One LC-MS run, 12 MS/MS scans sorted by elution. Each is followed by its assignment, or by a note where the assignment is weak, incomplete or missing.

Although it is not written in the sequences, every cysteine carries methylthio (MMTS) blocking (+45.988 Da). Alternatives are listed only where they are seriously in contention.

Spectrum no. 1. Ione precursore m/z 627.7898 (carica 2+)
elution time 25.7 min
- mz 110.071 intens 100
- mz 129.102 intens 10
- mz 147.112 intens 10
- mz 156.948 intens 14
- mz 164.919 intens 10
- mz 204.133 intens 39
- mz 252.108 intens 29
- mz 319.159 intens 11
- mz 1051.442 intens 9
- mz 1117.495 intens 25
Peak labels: 147.112: y1 | 204.133: y2 | 319.159: y3 | 252.108: b2 | 1051.442: b9 | 129.102: y1-H2O | 110.071: Imm-H
Top candidate: HNEEAQNLN(deam)GK
Estimated probability: 99%
Alternatives: none
Chemical formula: C50H79N17O21
Mass error: +1.1 ppm
Explained intensity: 81%
Backbone bonds with an ion: 4 of 10
Organism: Saccharomyces cerevisiae

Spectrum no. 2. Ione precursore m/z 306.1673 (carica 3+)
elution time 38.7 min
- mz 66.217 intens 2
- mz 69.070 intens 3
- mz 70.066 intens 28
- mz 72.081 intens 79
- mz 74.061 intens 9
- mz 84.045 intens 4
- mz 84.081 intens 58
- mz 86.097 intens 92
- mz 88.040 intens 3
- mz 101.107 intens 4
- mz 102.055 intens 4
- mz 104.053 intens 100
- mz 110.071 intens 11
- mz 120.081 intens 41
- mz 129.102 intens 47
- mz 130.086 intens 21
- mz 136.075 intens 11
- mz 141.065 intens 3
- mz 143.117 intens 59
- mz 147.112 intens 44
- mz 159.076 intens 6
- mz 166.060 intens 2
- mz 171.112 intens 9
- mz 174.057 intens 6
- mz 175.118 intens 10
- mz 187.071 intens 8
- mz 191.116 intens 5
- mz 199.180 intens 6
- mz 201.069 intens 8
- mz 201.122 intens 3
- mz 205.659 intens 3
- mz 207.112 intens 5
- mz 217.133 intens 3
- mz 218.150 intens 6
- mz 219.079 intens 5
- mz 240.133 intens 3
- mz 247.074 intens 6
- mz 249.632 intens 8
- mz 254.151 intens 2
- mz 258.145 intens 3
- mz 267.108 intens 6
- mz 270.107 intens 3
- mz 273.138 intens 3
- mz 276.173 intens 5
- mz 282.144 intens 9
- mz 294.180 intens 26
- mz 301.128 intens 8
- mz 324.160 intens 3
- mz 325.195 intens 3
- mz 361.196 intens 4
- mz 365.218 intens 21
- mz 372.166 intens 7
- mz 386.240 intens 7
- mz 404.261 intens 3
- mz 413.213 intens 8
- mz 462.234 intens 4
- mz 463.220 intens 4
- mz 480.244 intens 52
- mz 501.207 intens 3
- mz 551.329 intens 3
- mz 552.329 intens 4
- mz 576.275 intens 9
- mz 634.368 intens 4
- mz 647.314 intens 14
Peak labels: 147.112: y1 | 74.061: y1++ | 413.213: y3 | 207.112: y3++ | 576.275: y4 | 647.314: y5 | 324.160: y5++ | 171.112: b2 | 129.102: y1-H2O | 130.086: y1-NH3 | 258.145: y2-H2O | 143.117: a2 | 372.166: AYH internal | 501.207: AYHQ(deam) internal | 72.081: Imm-V | 84.081: Imm-K-NH3 | 86.097: Imm-L/I | 101.107: Imm-K | 110.071: Imm-H | 136.075: Imm-Y
Top candidate: GLVAYHQ(deam)K
Estimated probability: 95%
Alternatives: none
Chemical formula: C42H65N11O12
Mass error: -1.5 ppm
Explained intensity: 53%
Backbone bonds with an ion: 5 of 7
Organism: Saccharomyces cerevisiae

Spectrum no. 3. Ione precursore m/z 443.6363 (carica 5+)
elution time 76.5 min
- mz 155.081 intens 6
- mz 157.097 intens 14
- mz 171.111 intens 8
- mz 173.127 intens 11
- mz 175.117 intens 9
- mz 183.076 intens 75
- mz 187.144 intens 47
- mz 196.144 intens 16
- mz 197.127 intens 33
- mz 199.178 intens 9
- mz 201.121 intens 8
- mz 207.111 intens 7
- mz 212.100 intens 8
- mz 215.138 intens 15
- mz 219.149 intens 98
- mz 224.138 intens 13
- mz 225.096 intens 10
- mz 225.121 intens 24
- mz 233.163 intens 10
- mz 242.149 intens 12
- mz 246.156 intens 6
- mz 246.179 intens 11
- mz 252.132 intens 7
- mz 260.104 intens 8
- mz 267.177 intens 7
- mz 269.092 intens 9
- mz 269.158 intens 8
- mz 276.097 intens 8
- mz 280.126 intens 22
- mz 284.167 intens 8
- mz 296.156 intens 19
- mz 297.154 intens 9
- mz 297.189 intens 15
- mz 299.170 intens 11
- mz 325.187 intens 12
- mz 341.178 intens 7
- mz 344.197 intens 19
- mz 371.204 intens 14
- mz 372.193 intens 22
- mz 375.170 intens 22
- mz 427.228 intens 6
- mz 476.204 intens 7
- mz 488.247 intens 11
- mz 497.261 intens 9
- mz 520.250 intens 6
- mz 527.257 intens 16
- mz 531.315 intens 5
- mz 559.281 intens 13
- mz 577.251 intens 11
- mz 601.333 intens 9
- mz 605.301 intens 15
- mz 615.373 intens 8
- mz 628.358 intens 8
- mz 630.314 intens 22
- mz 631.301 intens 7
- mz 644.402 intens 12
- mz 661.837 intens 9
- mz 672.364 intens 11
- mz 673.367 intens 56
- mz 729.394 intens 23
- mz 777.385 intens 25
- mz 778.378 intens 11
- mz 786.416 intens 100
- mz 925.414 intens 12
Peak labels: 284.167: y2 | 371.204: y3 | 559.281: y5 | 630.314: y6 | 777.385: y7 | 171.111: b2 | 661.837: b12++ | 325.187: b7-H2O++
Top candidate: IGVKPN(deam)GENKFHIFASTSHK with an M+2 precursor
Estimated probability: 60%
Alternatives: IGVKPNGEN(deam)KFHIFASTSHK with an M+2 precursor [15%]

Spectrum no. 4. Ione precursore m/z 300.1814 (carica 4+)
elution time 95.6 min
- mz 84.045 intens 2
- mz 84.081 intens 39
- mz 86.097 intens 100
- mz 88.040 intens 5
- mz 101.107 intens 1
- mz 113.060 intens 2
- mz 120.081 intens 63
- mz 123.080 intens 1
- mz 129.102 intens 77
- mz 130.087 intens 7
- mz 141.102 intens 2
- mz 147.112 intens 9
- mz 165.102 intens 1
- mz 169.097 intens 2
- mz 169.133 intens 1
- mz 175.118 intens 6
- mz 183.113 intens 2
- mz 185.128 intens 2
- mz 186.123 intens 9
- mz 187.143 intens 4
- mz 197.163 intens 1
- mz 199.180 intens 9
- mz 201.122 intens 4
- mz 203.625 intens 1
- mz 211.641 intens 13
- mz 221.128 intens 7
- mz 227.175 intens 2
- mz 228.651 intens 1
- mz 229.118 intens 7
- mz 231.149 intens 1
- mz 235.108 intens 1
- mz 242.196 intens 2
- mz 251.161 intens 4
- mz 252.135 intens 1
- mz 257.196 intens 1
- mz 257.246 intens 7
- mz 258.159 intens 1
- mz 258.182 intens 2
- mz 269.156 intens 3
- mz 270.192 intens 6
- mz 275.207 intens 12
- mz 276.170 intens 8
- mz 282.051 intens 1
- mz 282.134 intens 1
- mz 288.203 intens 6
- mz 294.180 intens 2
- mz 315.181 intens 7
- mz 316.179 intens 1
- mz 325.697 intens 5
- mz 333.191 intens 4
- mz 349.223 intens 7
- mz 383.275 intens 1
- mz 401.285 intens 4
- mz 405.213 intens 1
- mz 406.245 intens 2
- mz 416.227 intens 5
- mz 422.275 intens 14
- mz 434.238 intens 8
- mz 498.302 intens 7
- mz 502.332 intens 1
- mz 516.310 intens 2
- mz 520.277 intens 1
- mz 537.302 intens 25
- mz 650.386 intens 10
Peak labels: 147.112: y1 | 275.207: y2 | 422.275: y3 | 211.641: y3++ | 537.302: y4 | 269.156: y4++ | 650.386: y5 | 325.697: y5++ | 186.123: b2 | 333.191: b3 | 434.238: b4 | 129.102: y1-H2O | 130.087: y1-NH3 | 257.196: y2-H2O | 258.182: y2-NH3 | 520.277: y4-NH3 | 169.097: b2-NH3 | 315.181: b3-H2O | 416.227: b4-H2O | 406.245: a4 | 199.180: LL-CO internal | 201.122: LD-CO internal | 227.175: LL internal | 229.118: LD internal | 276.170: KF internal | 84.081: Imm-K-NH3 | 86.097: Imm-L/I | 88.040: Imm-D | 101.107: Imm-K | 120.081: Imm-F
Top candidate: GKFTLLDFKK with an M+1 precursor
Estimated probability: 99%
Alternatives: none
Chemical formula: C58H93N13O14
Explained intensity: 83%
Backbone bonds with an ion: 8 of 9
Organism: Saccharomyces cerevisiae

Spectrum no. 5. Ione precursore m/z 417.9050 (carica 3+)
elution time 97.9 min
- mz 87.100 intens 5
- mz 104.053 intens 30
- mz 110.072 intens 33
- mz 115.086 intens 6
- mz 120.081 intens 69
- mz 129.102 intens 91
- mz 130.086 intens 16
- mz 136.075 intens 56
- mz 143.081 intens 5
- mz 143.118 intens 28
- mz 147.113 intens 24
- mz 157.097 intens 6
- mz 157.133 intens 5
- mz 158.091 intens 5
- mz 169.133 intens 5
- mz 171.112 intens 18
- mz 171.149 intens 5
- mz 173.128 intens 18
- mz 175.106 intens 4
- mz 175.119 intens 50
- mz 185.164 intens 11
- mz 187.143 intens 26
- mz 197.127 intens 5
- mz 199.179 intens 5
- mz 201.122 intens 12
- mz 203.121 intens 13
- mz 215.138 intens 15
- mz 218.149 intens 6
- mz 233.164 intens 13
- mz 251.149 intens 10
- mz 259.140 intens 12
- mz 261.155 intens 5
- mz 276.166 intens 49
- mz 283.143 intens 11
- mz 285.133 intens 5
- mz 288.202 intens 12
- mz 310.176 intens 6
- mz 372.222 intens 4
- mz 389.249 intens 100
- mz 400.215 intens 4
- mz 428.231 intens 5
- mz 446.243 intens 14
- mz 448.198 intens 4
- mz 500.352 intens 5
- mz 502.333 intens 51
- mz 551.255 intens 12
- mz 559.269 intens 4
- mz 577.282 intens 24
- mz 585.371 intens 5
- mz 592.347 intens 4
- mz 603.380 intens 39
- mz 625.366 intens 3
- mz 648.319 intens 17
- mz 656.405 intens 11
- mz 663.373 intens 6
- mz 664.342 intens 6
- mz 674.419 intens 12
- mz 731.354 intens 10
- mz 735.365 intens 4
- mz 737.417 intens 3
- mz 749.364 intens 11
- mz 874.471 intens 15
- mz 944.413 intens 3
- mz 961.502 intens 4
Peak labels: 175.119: y1 | 276.166: y2 | 389.249: y3 | 502.333: y4 | 603.380: y5 | 674.419: y6 | 446.243: b4 | 577.282: b5 | 648.319: b6 | 749.364: b7 | 158.091: y1-NH3 | 259.140: y2-NH3 | 372.222: y3-NH3 | 585.371: y5-H2O | 656.405: y6-H2O | 874.471: y8-H2O | 428.231: b4-H2O | 559.269: b5-H2O | 731.354: b7-H2O | 187.143: TL-CO internal | 197.127: TL-H2O internal | 215.138: TL internal | 104.053: Imm-M
Top candidate: KMVSMATLITR with an M+1 precursor
Estimated probability: 99%
Alternatives: none
Chemical formula: C53H99N15O15S2
Explained intensity: 48%
Backbone bonds with an ion: 7 of 10
Organism: Saccharomyces cerevisiae

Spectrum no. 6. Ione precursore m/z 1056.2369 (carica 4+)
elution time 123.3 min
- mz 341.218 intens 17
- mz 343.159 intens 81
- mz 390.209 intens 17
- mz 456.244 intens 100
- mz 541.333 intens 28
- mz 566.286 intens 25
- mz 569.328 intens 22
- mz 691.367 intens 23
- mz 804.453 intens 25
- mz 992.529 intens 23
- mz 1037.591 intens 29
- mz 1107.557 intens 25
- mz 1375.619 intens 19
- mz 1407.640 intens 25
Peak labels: 390.209: y3 | 691.367: y6 | 804.453: y7 | 992.529: y9 | 1107.557: y10 | 341.218: b3 | 456.244: b4 | 569.328: b5 | 1407.640: b12 | 541.333: a5 | 343.159: LND internal
Top candidate: LLNDIMETSFNEPNDSHINSM(ox)SSYNDKDSTLTSISQR with an M+2 precursor
Estimated probability: 70%
Alternatives: none

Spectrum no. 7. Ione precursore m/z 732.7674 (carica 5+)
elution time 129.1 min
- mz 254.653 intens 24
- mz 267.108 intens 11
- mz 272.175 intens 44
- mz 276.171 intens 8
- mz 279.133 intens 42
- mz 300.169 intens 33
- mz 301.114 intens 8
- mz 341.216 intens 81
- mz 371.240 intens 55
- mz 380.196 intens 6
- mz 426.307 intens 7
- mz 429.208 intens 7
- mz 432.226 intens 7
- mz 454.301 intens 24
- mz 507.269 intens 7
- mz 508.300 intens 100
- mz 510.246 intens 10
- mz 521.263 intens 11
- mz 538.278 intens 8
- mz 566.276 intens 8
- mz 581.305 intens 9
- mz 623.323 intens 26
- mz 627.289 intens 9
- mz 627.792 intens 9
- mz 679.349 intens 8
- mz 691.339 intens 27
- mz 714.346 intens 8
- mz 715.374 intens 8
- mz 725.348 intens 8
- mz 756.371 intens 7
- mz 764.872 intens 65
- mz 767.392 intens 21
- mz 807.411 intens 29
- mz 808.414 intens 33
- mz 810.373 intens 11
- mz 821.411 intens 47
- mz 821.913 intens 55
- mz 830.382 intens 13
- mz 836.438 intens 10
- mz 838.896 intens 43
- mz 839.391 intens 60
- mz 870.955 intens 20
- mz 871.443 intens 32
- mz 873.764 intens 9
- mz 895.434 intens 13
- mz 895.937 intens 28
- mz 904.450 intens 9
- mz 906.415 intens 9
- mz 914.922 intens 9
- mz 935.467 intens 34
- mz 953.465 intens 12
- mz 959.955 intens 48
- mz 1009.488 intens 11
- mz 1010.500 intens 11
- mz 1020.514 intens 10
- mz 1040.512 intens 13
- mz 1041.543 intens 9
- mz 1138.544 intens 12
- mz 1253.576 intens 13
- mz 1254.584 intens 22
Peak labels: 371.240: y3 | 508.300: y4 | 254.653: y4++ | 623.323: y5 | 1009.488: y8 | 1138.544: y9 | 1253.576: y10 | 627.289: y10++ | 691.339: y11++ | 764.872: y12++ | 510.246: y12+++ | 821.411: y13++ | 870.955: y14++ | 935.467: y15++ | 1020.514: y17++ | 300.169: b2 | 429.208: b3 | 566.276: b4 | 679.349: b5 | 807.411: b6 | 904.450: b7 | 1041.543: b8 | 521.263: b8++ | 810.373: b13++ | 838.896: b14++ | 895.434: b15++ | 959.955: b16++ | 432.226: y7-NH3++ | 756.371: y12-NH3++ | 830.382: b14-NH3++ | 272.175: a2 | 538.278: a4 | 267.108: EH internal | 276.171: FK internal | 627.792: y10++ isotope | 808.414: b6 isotope | 821.913: y13++ isotope | 839.391: b14++ isotope | 895.937: b15++ isotope | 1254.584: y10 isotope
Top candidate: IWEHLQPHFTTNDGLEVIFKDEEEKDHPVR with an M+1 precursor
Estimated probability: 99%
Alternatives: none
Chemical formula: C165H244N44O51
Explained intensity: 75%
Backbone bonds with an ion: 20 of 29
Organism: Saccharomyces cerevisiae

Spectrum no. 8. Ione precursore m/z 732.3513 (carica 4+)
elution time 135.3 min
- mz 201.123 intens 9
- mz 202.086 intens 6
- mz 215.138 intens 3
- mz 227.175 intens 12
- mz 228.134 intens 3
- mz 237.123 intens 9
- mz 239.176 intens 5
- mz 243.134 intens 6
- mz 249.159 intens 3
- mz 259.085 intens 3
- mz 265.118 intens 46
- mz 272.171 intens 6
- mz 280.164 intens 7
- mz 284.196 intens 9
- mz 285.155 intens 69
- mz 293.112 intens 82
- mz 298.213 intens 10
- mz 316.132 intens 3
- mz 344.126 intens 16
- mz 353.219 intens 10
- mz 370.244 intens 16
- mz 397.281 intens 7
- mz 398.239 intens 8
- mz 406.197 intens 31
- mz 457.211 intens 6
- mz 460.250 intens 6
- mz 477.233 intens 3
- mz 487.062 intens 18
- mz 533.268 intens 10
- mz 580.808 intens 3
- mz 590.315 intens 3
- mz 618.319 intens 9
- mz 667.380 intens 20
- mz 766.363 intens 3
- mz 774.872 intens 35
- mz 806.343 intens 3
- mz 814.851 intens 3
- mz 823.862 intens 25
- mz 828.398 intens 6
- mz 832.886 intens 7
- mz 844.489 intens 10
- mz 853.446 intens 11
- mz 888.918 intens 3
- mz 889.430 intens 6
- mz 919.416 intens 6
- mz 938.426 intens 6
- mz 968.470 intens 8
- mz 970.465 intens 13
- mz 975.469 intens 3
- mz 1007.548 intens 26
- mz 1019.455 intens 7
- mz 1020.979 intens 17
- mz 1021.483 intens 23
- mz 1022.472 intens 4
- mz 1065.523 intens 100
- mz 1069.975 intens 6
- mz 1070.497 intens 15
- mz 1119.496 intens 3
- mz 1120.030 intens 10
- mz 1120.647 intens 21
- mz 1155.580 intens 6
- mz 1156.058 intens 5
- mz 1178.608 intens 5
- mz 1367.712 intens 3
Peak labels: 272.171: y2 | 460.250: y4 | 828.398: y8 | 975.469: y9 | 823.862: y14++ | 1019.455: y17++ | 1069.975: y18++ | 1119.496: y19++ | 293.112: b2 | 406.197: b3 | 590.315: b5 | 774.872: y14-H3PO4++ | 814.851: y14-H2O++ | 888.918: y16-H3PO4++ | 970.465: y17-H3PO4++ | 1020.979: y18-H3PO4++ | 1155.580: y21-H3PO4++ | 265.118: a2 | 284.196: IAV internal | 298.213: LIA internal | 397.281: LIAV internal | 1021.483: y18-H3PO4++ isotope
Top candidate: YELIAVVTYIDPHRNS(ph)FSSGHSTPR
Estimated probability: 90%
Alternatives: none
Chemical formula: C127H193N36O42P
Mass error: -1.7 ppm
Explained intensity: 41%
Backbone bonds with an ion: 11 of 24
Organism: Saccharomyces cerevisiae

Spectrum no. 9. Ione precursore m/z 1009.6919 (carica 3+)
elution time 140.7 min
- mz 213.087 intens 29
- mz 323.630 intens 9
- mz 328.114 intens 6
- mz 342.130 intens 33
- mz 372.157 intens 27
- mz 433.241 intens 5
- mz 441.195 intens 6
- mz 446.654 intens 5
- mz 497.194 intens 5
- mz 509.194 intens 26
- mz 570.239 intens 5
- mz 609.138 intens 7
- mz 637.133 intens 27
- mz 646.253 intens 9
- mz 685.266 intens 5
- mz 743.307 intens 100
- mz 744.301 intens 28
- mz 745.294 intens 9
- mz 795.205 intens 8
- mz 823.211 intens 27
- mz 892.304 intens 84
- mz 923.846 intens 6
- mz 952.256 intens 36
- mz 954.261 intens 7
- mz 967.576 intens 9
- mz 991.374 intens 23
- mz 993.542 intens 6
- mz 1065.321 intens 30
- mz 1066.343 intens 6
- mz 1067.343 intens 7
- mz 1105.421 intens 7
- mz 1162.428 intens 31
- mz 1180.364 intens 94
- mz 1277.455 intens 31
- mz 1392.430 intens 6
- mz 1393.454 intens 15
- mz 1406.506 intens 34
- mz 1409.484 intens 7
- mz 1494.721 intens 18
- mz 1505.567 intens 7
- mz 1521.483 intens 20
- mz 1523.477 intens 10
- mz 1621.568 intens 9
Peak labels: 509.194: y4 | 646.253: y5 | 323.630: y5++ | 743.307: y6 | 372.157: y6++ | 892.304: y7 | 446.654: y7++ | 991.374: y8 | 1105.421: y9 | 1162.428: y10 | 1277.455: y11 | 1406.506: y12 | 1505.567: y13 | 923.846: y16++ | 637.133: b5 | 823.211: b6 | 952.256: b7 | 1065.321: b8 | 1180.364: b9 | 1392.430: b11 | 1521.483: b12 | 609.138: a5 | 213.087: DP internal | 328.114: DPD internal | 342.130: PDE internal | 441.195: LDPD internal | 570.239: PDEVE internal | 685.266: PDEVED internal
Top candidate: CSNCHWELDPDEVEDGNVCPHCNAR with an M+1 precursor
Estimated probability: 99%
Alternatives: none
Chemical formula: C118H176N36O42S8
Explained intensity: 83%
Backbone bonds with an ion: 16 of 24
Organism: Saccharomyces cerevisiae

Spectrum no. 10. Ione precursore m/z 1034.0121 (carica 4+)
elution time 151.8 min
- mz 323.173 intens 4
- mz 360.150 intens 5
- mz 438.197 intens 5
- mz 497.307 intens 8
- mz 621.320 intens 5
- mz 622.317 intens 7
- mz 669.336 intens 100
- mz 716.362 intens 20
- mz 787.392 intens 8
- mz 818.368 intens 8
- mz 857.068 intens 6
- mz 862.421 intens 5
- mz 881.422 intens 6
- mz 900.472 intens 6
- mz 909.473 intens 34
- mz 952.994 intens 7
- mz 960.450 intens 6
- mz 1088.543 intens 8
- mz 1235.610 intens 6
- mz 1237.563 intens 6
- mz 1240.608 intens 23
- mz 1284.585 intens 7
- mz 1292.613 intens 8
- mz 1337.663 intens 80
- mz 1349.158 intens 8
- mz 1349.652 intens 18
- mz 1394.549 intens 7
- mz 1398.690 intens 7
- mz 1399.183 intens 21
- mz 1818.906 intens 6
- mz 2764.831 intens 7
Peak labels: 716.362: y6 | 787.392: y7 | 900.472: y8 | 1240.608: y11 | 1337.663: y12 | 669.336: y12++ | 881.422: b8 | 1292.613: b25++ | 1349.158: b26++ | 1398.690: b27++ | 909.473: y17-NH3++ | 323.173: PPQ internal | 438.197: PPQD internal | 622.317: PPQDLA internal | 1349.652: b26++ isotope | 1399.183: b27++ isotope
Top candidate: N(deam)GELVMHVVSEHVENAGVHSGDATLIVPPQDLAPETVDR
Estimated probability: 45%
Alternatives: NGELVMHVVSEHVEN(deam)AGVHSGDATLIVPPQDLAPETVDR [10%]

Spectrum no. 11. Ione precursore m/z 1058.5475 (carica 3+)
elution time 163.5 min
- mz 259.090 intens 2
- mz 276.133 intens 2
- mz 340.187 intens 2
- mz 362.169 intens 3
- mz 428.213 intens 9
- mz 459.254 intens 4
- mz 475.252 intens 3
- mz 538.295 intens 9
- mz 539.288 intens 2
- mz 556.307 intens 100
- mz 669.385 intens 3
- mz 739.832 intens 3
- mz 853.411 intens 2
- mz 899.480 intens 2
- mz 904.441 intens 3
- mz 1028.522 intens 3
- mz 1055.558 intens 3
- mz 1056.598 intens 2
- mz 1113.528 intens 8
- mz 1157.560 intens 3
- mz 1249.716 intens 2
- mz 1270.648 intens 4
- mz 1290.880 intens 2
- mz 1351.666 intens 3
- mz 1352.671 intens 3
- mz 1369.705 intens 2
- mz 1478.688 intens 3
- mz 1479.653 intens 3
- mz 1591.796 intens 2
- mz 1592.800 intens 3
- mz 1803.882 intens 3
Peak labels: 459.254: y4 | 556.307: y5 | 669.385: y6 | 899.480: y8 | 1028.522: y9 | 1157.560: y10 | 1270.648: y11 | 1369.705: y12 | 362.169: b3 | 475.252: b4 | 904.441: b8 | 739.832: b14++ | 1803.882: b17 | 538.295: y5-H2O | 259.090: EE internal
Top candidate: DVFIKDGESVDASDLLVVLEEETLPPSQK with an M+1 precursor
Estimated probability: 90%
Alternatives: none
Chemical formula: C140H226N32O51
Explained intensity: 74%
Backbone bonds with an ion: 12 of 28
Organism: Saccharomyces cerevisiae

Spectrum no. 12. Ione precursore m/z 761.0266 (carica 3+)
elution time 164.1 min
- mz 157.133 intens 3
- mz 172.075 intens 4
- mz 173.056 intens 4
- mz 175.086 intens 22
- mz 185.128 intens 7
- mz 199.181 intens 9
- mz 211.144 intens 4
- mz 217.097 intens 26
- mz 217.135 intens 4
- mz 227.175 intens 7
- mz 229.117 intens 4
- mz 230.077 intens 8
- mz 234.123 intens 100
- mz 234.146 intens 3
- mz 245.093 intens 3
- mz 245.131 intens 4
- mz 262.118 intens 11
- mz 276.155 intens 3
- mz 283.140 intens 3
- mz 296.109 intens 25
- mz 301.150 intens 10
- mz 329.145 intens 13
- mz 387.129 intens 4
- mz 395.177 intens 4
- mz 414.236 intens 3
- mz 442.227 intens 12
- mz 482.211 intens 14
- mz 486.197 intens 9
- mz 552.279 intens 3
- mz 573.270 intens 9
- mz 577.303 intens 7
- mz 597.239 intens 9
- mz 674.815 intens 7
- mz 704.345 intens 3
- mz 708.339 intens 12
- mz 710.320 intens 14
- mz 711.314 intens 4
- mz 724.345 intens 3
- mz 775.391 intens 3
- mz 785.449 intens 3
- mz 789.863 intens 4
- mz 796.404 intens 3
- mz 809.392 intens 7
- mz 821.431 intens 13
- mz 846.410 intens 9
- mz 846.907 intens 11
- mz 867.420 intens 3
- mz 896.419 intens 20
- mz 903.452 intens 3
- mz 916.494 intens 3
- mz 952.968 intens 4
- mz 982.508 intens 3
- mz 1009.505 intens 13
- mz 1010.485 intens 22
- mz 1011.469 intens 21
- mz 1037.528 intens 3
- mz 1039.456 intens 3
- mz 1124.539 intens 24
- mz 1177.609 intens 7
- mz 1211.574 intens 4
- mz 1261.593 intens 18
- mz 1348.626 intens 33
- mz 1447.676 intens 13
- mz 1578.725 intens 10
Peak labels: 296.109: y2 | 395.177: y3 | 482.211: y4 | 597.239: y5 | 710.320: y6 | 809.392: y7 | 896.419: y8 | 1009.505: y9 | 1124.539: y10 | 1261.593: y11 | 1348.626: y12 | 674.815: y12++ | 1447.676: y13 | 724.345: y13++ | 1578.725: y14 | 789.863: y14++ | 846.410: y15++ | 952.968: y18++ | 1010.485: y19++ | 262.118: b2 | 245.093: b2-NH3 | 234.123: a2 | 173.056: N(deam)G internal | 217.135: LM-CO internal | 229.117: DI internal | 230.077: N(deam)GG internal | 245.131: LM internal | 329.145: N(deam)GGV internal | 846.907: y15++ isotope
Top candidate: NFN(deam)GGVLMVSHDISVIDSVCK
Estimated probability: 90%
Alternatives: none
Chemical formula: C97H157N25O32S3
Mass error: -0.4 ppm
Explained intensity: 63%
Backbone bonds with an ion: 16 of 20
Organism: Saccharomyces cerevisiae

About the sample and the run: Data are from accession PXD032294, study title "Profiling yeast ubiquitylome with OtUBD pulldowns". Source species: Saccharomyces cerevisiae. Recorded for this sample: material: whole cell lysate, affinity pulldown eluate; medium: YPD; time: mid-exponential phase. Proteins were subjected to digestion with trypsin. Mass spectrometer: Q Exactive.